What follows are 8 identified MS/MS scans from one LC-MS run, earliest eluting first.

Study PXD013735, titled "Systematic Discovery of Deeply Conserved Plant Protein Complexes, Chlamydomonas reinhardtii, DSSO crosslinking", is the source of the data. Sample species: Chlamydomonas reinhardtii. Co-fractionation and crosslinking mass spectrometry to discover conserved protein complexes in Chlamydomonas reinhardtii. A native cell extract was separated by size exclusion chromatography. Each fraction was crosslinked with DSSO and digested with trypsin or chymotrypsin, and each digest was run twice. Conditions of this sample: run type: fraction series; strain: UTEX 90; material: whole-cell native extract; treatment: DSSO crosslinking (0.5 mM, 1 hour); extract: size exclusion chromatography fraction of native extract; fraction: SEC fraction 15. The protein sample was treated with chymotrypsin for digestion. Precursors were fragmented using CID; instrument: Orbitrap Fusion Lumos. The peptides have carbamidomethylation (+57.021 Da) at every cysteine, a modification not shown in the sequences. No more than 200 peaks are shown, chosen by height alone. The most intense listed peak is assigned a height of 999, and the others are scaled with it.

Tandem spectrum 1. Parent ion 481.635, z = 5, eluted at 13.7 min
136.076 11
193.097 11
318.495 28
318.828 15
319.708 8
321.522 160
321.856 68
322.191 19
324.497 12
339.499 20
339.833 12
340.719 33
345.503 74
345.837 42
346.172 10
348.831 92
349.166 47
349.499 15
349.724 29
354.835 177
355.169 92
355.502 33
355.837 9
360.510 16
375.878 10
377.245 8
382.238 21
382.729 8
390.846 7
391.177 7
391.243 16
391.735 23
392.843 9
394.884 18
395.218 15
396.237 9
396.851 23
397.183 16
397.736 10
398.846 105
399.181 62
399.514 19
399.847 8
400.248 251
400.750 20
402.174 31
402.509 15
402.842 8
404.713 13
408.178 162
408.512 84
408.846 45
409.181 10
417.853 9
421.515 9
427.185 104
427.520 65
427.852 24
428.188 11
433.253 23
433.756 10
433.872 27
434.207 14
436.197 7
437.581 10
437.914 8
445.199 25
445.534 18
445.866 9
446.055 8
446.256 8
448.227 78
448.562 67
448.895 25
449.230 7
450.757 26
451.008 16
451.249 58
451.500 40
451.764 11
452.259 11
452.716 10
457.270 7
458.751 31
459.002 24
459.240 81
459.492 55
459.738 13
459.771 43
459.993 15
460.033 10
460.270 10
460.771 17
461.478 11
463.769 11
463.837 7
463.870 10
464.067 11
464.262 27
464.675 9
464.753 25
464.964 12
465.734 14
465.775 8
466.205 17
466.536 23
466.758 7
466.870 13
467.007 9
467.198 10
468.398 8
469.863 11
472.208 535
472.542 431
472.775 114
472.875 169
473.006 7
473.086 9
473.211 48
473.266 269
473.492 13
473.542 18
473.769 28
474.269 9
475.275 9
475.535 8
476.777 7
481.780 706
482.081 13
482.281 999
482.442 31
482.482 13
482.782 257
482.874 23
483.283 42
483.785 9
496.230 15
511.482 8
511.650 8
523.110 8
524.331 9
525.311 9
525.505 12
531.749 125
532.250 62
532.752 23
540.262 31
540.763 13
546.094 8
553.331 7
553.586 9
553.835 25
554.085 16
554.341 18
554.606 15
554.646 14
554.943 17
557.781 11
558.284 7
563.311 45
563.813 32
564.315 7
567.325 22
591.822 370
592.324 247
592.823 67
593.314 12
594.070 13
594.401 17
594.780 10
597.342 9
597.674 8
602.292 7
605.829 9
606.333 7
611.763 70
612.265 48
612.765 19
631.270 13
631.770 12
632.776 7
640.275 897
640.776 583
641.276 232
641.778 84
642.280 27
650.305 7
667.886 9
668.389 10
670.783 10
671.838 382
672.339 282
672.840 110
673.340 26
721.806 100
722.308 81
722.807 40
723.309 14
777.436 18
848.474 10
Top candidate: HNQKHVCSACGYPAARKRTY (fairly high, 90%)
Explained intensity: 50%
Ion assignments:
567.325 y4
397.736 y6²⁺
433.253 y7²⁺
321.522 y8³⁺
563.311 y9²⁺
375.878 y9³⁺
591.822 y10²⁺
394.884 y10³⁺
671.838 y11²⁺
448.227 y11³⁺
452.716 b7²⁺
496.230 b8²⁺
531.749 b9²⁺
354.835 b9³⁺
611.763 b10²⁺
408.178 b10³⁺
640.275 b11²⁺
427.185 b11³⁺
721.806 b12²⁺
777.436 y6-NH3
848.474 y7-NH3
472.775 y8-H2O²⁺
473.266 y8-NH3²⁺
631.270 b11-H2O²⁺
396.237 internal PAAR
524.331 internal PAARK
136.076 immonium Y
321.856 y8³⁺ M+1
322.191 y8³⁺ M+2
355.169 b9³⁺ M+1
355.502 b9³⁺ M+2
355.837 b9³⁺ M+3
395.218 y10³⁺ M+1
408.512 b10³⁺ M+1
408.846 b10³⁺ M+2
409.181 b10³⁺ M+3
427.520 b11³⁺ M+1
427.852 b11³⁺ M+2
428.188 b11³⁺ M+3
433.756 y7²⁺ M+1
448.562 y11³⁺ M+1
448.895 y11³⁺ M+2
449.230 y11³⁺ M+3
473.769 y8-NH3²⁺ M+1
474.269 y8-NH3²⁺ M+2
532.250 b9²⁺ M+1
532.752 b9²⁺ M+2
563.813 y9²⁺ M+1
564.315 y9²⁺ M+2
592.324 y10²⁺ M+1
592.823 y10²⁺ M+2
612.265 b10²⁺ M+1
612.765 b10²⁺ M+2
631.770 b11-H2O²⁺ M+1
640.776 b11²⁺ M+1
641.276 b11²⁺ M+2
641.778 b11²⁺ M+3
672.339 y11²⁺ M+1
672.840 y11²⁺ M+2
673.340 y11²⁺ M+3
722.308 b12²⁺ M+1
722.807 b12²⁺ M+2
723.309 b12²⁺ M+3

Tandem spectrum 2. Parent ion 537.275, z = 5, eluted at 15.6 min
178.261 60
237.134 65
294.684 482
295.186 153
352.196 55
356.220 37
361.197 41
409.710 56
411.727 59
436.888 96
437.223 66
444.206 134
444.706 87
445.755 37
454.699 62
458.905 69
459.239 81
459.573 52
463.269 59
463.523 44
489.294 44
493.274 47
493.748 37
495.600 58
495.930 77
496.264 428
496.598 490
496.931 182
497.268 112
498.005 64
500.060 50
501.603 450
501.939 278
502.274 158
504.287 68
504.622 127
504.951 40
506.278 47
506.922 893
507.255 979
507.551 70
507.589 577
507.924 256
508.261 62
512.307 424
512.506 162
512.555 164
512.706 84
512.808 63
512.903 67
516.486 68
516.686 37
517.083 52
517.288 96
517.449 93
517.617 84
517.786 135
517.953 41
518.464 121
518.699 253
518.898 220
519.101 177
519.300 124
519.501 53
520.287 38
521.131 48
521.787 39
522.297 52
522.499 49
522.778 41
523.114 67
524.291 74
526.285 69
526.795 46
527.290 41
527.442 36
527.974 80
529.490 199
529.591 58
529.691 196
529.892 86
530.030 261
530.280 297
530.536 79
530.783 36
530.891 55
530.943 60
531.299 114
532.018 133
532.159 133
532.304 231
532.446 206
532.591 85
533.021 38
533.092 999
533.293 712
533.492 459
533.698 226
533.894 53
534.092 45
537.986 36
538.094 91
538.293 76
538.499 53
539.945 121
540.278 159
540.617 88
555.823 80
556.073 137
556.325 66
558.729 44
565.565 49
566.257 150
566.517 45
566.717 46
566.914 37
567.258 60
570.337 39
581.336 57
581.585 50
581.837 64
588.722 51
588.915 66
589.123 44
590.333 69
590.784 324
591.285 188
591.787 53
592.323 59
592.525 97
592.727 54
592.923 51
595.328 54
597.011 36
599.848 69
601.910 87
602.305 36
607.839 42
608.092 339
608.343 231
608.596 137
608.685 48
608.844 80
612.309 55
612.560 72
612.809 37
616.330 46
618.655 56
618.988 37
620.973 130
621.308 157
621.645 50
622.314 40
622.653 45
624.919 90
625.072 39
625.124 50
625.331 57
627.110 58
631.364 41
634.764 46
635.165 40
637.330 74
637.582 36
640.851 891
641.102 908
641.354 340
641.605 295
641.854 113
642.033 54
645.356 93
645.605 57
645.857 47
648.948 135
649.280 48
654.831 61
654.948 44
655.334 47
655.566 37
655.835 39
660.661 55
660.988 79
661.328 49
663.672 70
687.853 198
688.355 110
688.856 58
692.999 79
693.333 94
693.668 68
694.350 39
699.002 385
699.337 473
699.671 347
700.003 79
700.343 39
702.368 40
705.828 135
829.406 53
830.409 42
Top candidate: HVEAEKKGADDKPTKTEDDVKRW (fairly high, 90%)
Explained intensity: 21%
Ion assignments:
361.197 y2
489.294 y3
294.684 y4²⁺
352.196 y5²⁺
409.710 y6²⁺
687.853 y11²⁺
458.905 y11³⁺
501.603 y12³⁺
539.945 y13³⁺
620.973 y16³⁺
663.672 y17³⁺
237.134 b2
566.257 b5
694.350 b6
411.727 b7²⁺
590.784 b11²⁺
654.831 b12²⁺
436.888 b12³⁺
660.661 b18³⁺
699.002 b19³⁺
295.186 y4²⁺ M+1
437.223 b12³⁺ M+1
459.239 y11³⁺ M+1
459.573 y11³⁺ M+2
501.939 y12³⁺ M+1
502.274 y12³⁺ M+2
540.278 y13³⁺ M+1
540.617 y13³⁺ M+2
591.285 b11²⁺ M+1
591.787 b11²⁺ M+2
621.308 y16³⁺ M+1
621.645 y16³⁺ M+2
655.334 b12²⁺ M+1
655.835 b12²⁺ M+2
688.355 y11²⁺ M+1
688.856 y11²⁺ M+2
699.337 b19³⁺ M+1
699.671 b19³⁺ M+2
700.003 b19³⁺ M+3

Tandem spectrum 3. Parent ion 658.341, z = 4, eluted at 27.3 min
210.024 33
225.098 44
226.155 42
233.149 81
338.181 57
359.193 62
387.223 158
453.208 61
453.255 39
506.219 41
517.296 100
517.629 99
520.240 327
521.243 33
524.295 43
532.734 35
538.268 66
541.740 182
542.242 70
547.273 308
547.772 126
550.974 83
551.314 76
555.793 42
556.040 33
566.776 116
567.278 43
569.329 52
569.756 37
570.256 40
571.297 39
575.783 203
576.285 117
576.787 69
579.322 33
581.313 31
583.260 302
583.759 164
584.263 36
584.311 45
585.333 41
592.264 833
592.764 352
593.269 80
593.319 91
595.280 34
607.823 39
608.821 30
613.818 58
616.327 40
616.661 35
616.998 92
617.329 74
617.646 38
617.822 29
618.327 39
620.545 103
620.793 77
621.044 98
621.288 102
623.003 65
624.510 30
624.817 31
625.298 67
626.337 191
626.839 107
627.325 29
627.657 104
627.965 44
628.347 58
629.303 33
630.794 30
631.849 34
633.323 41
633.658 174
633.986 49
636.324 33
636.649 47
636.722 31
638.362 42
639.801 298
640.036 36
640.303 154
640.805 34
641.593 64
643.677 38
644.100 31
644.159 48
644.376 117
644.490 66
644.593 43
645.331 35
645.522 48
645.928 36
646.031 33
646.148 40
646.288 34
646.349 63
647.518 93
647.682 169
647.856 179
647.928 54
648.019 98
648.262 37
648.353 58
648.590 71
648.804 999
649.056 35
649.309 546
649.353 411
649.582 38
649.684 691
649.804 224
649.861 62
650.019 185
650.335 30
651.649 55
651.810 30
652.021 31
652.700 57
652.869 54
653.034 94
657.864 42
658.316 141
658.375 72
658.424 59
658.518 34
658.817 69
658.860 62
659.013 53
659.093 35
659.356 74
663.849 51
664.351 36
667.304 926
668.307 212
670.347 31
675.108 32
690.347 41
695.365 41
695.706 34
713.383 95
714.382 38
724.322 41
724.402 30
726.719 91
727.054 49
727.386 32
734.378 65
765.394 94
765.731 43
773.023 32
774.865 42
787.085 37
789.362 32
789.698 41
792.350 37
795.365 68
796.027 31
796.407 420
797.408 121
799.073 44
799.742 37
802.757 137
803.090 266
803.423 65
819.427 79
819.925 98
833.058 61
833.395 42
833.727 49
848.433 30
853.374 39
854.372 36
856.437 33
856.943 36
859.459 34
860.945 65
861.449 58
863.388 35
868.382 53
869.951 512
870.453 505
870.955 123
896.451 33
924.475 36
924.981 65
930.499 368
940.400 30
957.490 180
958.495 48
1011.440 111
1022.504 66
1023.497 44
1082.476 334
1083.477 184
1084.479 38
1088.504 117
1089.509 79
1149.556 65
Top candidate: SHLDVDPKTGLTDQKVEEKRATY (fairly high, 90%)
Explained intensity: 20%
Ion assignments:
638.362 y5
896.451 y7
626.337 y10²⁺
734.378 y12²⁺
819.427 y14²⁺
869.951 y15²⁺
623.003 y16³⁺
726.719 y19³⁺
802.757 y21³⁺
848.433 y22³⁺
225.098 b2
338.181 b3
453.208 b4
667.304 b6
690.347 b13²⁺
617.822 y10-NH3²⁺
860.945 y15-H2O²⁺
618.327 y10-NH3²⁺ M+1
626.839 y10²⁺ M+1
668.307 b6 M+1
727.054 y19³⁺ M+1
727.386 y19³⁺ M+2
803.090 y21³⁺ M+1
803.423 y21³⁺ M+2
819.925 y14²⁺ M+1
861.449 y15-H2O²⁺ M+1
870.453 y15²⁺ M+1
870.955 y15²⁺ M+2

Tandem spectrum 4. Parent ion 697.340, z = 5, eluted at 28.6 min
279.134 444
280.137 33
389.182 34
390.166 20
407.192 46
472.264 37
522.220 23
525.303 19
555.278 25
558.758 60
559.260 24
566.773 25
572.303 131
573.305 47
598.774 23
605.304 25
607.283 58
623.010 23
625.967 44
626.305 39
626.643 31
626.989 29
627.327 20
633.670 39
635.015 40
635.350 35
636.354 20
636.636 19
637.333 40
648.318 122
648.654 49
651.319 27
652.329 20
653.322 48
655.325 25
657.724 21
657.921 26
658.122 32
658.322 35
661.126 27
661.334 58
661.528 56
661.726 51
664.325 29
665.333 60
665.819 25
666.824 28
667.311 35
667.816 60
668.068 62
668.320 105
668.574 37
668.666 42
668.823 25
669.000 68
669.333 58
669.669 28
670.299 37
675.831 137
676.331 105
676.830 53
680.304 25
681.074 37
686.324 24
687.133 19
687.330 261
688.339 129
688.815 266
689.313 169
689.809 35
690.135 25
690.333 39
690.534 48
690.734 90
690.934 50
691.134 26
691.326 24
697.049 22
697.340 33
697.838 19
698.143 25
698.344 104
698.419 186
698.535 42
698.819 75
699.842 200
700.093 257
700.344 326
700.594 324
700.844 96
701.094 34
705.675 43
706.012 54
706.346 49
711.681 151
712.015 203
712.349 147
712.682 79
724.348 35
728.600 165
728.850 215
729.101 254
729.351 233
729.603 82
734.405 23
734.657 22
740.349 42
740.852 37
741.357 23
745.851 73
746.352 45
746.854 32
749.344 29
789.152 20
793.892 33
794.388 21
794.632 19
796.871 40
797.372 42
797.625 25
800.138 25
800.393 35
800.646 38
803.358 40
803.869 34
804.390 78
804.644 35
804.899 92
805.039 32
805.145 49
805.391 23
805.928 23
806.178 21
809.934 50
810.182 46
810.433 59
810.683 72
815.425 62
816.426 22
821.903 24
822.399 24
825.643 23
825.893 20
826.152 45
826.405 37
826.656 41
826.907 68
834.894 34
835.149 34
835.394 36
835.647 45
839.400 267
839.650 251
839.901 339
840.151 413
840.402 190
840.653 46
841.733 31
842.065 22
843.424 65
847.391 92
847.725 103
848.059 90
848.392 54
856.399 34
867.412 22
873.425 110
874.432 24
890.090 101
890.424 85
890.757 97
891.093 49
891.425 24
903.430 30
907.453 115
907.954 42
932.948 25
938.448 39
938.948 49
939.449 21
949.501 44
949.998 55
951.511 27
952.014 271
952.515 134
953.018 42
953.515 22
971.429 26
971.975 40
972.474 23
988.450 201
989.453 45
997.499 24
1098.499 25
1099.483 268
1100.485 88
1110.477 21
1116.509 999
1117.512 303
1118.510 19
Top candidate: KGLSADDKKEYDEKAAKDKERYQKEMESY (fairly high, 90%)
Explained intensity: 21%
Ion assignments:
745.851 y11²⁺
803.358 y12²⁺
867.412 y13²⁺
938.448 y15²⁺
625.967 y15³⁺
668.666 y16³⁺
711.681 y17³⁺
847.391 y20³⁺
890.090 y21³⁺
572.303 b6
687.330 b7
815.425 b8
472.264 b9²⁺
675.831 b12²⁺
740.349 b13²⁺
555.278 b6-NH3
670.299 b7-NH3
666.824 b12-H2O²⁺
667.311 b12-NH3²⁺
697.340 parent⁵⁺
573.305 b6 M+1
626.305 y15³⁺ M+1
626.643 y15³⁺ M+2
669.000 y16³⁺ M+1
669.333 y16³⁺ M+2
669.669 y16³⁺ M+3
676.331 b12²⁺ M+1
676.830 b12²⁺ M+2
688.339 b7 M+1
712.015 y17³⁺ M+1
712.349 y17³⁺ M+2
712.682 y17³⁺ M+3
740.852 b13²⁺ M+1
741.357 b13²⁺ M+2
746.352 y11²⁺ M+1
746.854 y11²⁺ M+2
816.426 b8 M+1
847.725 y20³⁺ M+1
848.059 y20³⁺ M+2
848.392 y20³⁺ M+3
890.424 y21³⁺ M+1
890.757 y21³⁺ M+2
891.093 y21³⁺ M+3
938.948 y15²⁺ M+1
939.449 y15²⁺ M+2

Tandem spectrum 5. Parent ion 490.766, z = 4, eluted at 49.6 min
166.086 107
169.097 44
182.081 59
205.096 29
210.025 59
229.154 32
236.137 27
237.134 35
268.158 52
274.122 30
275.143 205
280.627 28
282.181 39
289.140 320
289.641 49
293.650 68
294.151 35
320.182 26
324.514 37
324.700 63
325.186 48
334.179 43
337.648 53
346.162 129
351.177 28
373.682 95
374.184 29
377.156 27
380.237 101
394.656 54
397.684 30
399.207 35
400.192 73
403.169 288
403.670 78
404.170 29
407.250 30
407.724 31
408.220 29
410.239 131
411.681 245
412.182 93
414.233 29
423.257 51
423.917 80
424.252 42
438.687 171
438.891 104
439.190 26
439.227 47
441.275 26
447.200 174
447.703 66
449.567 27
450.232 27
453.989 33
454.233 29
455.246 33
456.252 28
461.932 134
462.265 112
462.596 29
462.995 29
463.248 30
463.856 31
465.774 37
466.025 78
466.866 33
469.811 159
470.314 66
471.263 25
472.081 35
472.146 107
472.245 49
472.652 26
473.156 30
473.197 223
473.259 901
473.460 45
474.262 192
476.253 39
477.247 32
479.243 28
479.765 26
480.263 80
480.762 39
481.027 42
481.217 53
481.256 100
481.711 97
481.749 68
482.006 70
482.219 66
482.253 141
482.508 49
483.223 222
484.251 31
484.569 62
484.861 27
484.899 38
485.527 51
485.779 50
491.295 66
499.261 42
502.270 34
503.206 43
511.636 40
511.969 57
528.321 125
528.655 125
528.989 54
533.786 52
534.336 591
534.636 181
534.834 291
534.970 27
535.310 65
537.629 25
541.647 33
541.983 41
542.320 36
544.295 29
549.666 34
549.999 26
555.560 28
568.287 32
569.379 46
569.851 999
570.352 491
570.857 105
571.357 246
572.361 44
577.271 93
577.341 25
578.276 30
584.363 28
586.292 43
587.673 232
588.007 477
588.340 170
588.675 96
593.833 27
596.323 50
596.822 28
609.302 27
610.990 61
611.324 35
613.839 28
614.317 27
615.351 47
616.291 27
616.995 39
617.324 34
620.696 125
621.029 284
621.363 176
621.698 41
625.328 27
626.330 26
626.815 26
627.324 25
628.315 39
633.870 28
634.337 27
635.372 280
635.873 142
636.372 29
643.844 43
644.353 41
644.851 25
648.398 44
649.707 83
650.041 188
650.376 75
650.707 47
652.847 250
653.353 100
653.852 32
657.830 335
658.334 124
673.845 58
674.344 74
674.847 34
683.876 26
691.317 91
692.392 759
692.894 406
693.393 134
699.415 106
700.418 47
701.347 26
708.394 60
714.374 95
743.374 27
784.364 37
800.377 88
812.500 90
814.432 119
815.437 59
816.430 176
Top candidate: VHNPENMAEAQLLPRKL (fairly high, 90%)
Explained intensity: 38%
Ion assignments:
469.811 y8²⁺
534.336 y9²⁺
569.851 y10²⁺
380.237 y10³⁺
635.372 y11²⁺
423.917 y11³⁺
692.392 y12²⁺
461.932 y12³⁺
237.134 b2
351.177 b3
577.271 b5
289.140 b5²⁺
691.317 b6
346.162 b6²⁺
411.681 b7²⁺
447.200 b8²⁺
683.876 y12-NH3²⁺
280.627 b5-NH3²⁺
337.648 b6-NH3²⁺
403.169 b7-NH3²⁺
438.687 b8-NH3²⁺
503.206 b9-NH3²⁺
289.641 b5²⁺ M+1
403.670 b7-NH3²⁺ M+1
404.170 b7-NH3²⁺ M+2
412.182 b7²⁺ M+1
424.252 y11³⁺ M+1
439.190 b8-NH3²⁺ M+1
447.703 b8²⁺ M+1
462.265 y12³⁺ M+1
462.596 y12³⁺ M+2
470.314 y8²⁺ M+1
534.834 y9²⁺ M+1
570.352 y10²⁺ M+1
570.857 y10²⁺ M+2
578.276 b5 M+1
635.873 y11²⁺ M+1
636.372 y11²⁺ M+2
692.894 y12²⁺ M+1
693.393 y12²⁺ M+2

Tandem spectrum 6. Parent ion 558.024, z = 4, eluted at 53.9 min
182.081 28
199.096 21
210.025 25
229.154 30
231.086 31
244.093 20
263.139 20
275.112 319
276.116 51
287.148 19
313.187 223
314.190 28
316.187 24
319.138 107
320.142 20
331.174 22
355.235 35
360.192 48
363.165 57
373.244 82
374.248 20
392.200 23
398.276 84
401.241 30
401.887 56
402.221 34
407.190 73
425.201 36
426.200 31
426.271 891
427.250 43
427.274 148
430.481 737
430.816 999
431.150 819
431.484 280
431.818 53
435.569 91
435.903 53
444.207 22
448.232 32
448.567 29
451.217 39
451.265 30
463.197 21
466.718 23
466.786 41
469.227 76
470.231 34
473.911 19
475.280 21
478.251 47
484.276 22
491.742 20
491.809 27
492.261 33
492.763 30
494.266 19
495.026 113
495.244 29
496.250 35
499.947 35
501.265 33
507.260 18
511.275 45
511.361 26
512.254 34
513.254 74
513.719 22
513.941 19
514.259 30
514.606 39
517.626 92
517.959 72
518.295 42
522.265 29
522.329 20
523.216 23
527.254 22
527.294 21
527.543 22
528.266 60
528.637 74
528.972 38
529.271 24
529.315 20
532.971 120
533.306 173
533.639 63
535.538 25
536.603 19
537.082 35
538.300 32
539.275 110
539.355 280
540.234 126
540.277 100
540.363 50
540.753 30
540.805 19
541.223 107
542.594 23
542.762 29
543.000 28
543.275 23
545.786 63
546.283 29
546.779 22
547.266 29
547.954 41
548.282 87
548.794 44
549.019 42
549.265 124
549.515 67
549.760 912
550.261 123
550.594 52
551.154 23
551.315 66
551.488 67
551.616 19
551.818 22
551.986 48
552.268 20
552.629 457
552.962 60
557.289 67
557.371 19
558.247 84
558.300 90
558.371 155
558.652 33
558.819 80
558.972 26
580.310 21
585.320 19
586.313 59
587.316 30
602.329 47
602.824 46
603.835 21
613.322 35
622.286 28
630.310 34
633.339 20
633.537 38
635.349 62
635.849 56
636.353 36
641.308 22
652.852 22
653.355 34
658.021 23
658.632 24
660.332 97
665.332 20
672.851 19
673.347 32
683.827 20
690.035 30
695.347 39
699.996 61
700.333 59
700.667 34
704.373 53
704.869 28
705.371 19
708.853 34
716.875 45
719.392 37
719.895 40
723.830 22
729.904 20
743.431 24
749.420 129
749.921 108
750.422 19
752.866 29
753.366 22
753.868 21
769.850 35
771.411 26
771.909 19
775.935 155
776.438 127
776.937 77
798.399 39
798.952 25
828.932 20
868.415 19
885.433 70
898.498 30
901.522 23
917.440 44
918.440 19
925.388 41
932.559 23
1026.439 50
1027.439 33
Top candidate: KIHLGDTPNNLTDDDYREL (fairly high, 90%)
Explained intensity: 6%
Ion assignments:
580.310 y4
925.388 y7
463.197 y7²⁺
1026.439 y8
513.719 y8²⁺
545.786 b10²⁺
602.329 b11²⁺
401.887 b11³⁺
652.852 b12²⁺
435.569 b12³⁺
473.911 b13³⁺
512.254 b14³⁺
699.996 b18³⁺
723.830 y12-H2O²⁺
402.221 b11³⁺ M+1
435.903 b12³⁺ M+1
546.283 b10²⁺ M+1
653.355 b12²⁺ M+1
700.333 b18³⁺ M+1
700.667 b18³⁺ M+2
1027.439 y8 M+1

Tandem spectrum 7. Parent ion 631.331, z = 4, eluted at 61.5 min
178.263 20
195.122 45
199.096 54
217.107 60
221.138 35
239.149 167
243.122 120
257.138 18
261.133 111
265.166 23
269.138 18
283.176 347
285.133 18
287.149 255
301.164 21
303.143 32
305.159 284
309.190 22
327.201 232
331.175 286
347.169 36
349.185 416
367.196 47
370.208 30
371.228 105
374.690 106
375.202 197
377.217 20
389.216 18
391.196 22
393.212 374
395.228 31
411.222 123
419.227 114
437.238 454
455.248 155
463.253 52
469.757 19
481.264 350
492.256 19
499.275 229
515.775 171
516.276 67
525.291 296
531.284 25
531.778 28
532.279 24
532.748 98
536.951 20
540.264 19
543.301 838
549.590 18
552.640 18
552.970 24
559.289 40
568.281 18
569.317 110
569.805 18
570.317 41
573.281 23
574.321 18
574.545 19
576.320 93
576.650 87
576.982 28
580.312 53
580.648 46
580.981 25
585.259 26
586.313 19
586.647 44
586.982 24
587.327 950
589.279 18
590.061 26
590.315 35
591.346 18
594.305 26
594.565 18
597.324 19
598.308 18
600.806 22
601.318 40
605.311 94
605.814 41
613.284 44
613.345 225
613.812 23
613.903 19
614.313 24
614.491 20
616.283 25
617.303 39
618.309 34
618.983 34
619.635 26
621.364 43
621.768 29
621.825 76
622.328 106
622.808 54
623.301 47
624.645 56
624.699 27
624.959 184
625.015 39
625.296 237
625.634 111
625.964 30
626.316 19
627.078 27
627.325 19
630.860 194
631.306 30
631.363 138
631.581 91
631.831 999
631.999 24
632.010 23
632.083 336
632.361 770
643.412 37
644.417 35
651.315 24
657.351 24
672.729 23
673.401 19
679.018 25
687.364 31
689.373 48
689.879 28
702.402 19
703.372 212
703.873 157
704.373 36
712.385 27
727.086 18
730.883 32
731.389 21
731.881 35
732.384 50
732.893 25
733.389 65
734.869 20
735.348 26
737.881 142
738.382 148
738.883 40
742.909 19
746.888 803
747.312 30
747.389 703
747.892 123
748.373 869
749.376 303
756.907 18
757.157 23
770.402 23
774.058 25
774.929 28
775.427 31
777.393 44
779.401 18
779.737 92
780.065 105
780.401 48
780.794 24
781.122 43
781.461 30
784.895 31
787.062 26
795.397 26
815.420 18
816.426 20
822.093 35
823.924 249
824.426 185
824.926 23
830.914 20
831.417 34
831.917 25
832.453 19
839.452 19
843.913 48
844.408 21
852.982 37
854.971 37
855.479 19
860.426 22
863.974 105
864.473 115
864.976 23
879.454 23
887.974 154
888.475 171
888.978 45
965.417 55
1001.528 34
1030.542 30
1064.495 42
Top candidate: RTRFPQFEFPVSPGKPGQRSGF (fairly high, 90%)
Explained intensity: 29%
Ion assignments:
594.305 y5
651.315 y6
748.373 y7
374.690 y7²⁺
1030.542 y10
515.775 y10²⁺
559.289 y11²⁺
657.351 y13²⁺
730.883 y14²⁺
531.778 b8²⁺
605.311 b9²⁺
703.372 b11²⁺
746.888 b12²⁺
823.924 b14²⁺
887.974 b15²⁺
860.426 y16-NH3²⁺
737.881 b12-H2O²⁺
815.420 b14-NH3²⁺
879.454 b15-NH3²⁺
627.078 parent-NH3⁴⁺
283.176 internal PGK
301.164 internal RSG
370.208 internal SPGK
516.276 y10²⁺ M+1
532.279 b8²⁺ M+1
605.814 b9²⁺ M+1
627.325 parent-NH3⁴⁺ M+1
703.873 b11²⁺ M+1
704.373 b11²⁺ M+2
731.389 y14²⁺ M+1
738.382 b12-H2O²⁺ M+1
738.883 b12-H2O²⁺ M+2
747.389 b12²⁺ M+1
747.892 b12²⁺ M+2
749.376 y7 M+1
824.426 b14²⁺ M+1
824.926 b14²⁺ M+2
888.475 b15²⁺ M+1
888.978 b15²⁺ M+2

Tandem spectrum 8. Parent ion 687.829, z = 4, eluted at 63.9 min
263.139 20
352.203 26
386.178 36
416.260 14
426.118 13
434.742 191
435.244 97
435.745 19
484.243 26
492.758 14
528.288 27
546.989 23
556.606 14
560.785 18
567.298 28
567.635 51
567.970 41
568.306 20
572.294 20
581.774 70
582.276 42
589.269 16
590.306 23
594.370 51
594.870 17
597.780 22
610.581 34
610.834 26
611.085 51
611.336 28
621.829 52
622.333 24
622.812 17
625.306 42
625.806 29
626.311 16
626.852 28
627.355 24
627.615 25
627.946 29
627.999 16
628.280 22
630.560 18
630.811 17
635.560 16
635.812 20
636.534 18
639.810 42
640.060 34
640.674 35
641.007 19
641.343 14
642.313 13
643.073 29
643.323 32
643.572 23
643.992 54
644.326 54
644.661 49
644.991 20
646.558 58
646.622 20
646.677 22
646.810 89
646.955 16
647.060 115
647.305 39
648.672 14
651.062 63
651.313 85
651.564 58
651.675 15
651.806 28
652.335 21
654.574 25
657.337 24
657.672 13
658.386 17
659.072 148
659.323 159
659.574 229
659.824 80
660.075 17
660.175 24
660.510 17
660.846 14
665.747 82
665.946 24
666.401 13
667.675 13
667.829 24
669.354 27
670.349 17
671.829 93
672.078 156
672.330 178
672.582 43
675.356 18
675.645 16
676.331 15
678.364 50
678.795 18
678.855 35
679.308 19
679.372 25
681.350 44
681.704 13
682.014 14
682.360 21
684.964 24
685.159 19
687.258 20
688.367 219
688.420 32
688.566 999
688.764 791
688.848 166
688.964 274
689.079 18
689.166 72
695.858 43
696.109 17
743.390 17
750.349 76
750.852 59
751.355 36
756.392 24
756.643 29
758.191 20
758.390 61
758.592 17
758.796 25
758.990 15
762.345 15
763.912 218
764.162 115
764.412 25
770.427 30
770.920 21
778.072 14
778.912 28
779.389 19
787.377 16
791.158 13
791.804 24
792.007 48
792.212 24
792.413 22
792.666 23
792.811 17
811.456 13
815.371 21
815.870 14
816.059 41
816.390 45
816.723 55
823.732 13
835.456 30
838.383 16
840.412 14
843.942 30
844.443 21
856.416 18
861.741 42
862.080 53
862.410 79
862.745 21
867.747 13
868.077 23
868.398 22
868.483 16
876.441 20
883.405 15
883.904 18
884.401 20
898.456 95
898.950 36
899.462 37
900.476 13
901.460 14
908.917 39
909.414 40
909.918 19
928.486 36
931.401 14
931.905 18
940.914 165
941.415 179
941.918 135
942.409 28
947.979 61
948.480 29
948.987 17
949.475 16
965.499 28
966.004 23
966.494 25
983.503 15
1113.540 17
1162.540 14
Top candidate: DYRM(ox)GTLIDRFDEHDGPVRGVHF (fairly high, 90%)
Explained intensity: 28%
Ion assignments:
811.456 y7
868.483 y8
434.742 y8²⁺
983.503 y9
560.785 y10²⁺
625.306 y11²⁺
556.606 y14³⁺
659.072 y22⁴⁺
750.349 b12²⁺
883.405 b14²⁺
589.269 b14³⁺
940.914 b15²⁺
627.615 b15³⁺
646.622 b16³⁺
816.059 b21³⁺
861.741 b22³⁺
965.499 y9-H2O
671.829 parent-CH4SO⁴⁺
435.244 y8²⁺ M+1
435.745 y8²⁺ M+2
625.806 y11²⁺ M+1
626.311 y11²⁺ M+2
627.946 b15³⁺ M+1
628.280 b15³⁺ M+2
646.955 b16³⁺ M+1
659.323 y22⁴⁺ M+1
659.574 y22⁴⁺ M+2
659.824 y22⁴⁺ M+3
672.078 parent-CH4SO⁴⁺ M+1
672.330 parent-CH4SO⁴⁺ M+2
672.582 parent-CH4SO⁴⁺ M+3
750.852 b12²⁺ M+1
751.355 b12²⁺ M+2
816.390 b21³⁺ M+1
816.723 b21³⁺ M+2
862.080 b22³⁺ M+1
862.410 b22³⁺ M+2
862.745 b22³⁺ M+3
883.904 b14²⁺ M+1
884.401 b14²⁺ M+2
941.415 b15²⁺ M+1
941.918 b15²⁺ M+2
966.494 y9-H2O M+1